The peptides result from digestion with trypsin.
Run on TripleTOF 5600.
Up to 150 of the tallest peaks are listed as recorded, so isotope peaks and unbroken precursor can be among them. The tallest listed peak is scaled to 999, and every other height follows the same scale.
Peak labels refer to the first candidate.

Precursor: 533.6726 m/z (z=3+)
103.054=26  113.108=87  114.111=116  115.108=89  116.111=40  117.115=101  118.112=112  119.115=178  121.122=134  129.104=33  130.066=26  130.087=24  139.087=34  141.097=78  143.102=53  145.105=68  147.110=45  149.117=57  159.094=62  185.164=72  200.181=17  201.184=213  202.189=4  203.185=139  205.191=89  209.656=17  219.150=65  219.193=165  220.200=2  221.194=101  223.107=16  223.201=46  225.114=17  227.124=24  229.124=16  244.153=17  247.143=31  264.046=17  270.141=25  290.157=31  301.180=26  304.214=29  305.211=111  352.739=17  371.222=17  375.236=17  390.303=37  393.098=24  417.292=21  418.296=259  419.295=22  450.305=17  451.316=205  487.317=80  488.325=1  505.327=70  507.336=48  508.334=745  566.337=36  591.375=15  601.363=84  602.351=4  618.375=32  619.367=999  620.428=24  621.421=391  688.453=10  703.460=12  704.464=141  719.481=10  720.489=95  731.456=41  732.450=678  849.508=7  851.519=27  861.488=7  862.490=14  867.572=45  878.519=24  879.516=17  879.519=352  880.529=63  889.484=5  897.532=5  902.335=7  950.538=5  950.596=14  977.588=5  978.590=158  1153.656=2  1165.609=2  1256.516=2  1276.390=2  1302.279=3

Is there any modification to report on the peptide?
Yes. Mods: an iTRAQ 8-plex tag on the N-terminus and an iTRAQ 8-plex tag on K9.

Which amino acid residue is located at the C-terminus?
K (lysine).

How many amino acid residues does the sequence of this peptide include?
9 amino acid residues.

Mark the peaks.
113.108 is tag reporter, 114.111 is tag reporter, 115.108 is tag reporter, 116.111 is tag reporter, 117.115 is tag reporter, 118.112 is tag reporter, 119.115 is tag reporter, 121.122 is tag reporter, 219.150 is internal-FV-CO, 247.143 is internal-FV, 305.211 is intact tag, 390.303 is a1, 418.296 is b1, 419.295 is b1 13C, 451.316 is y1, 487.317 is b2-H2O, 488.325 is b2-H2O 13C, 505.327 is b2, 508.334 is y2, 591.375 is a3, 601.363 is b3-H2O, 619.367 is b3, 621.421 is y3, 703.460 is y4-NH3, 720.489 is y4, 732.450 is b4, 851.519 is a5, 862.490 is b5-NH3, 879.519 is b5, 880.529 is b5 13C, 950.596 is a6, 978.590 is b6

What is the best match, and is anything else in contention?
[iTRAQ8plex]-LSNIFVIGK[iTRAQ8plex]
Probability correct: 99%

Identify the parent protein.
Small ribosomal subunit protein eS4, X isoform (RPS4X, P62701), residues 222 to 230.

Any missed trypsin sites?
Missed sites: 0.

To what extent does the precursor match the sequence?
Compared with the calculated m/z (533.6745), the error amounts to -3.6 ppm.

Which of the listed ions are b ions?
b1, b2, b3, b4, b5 and b6.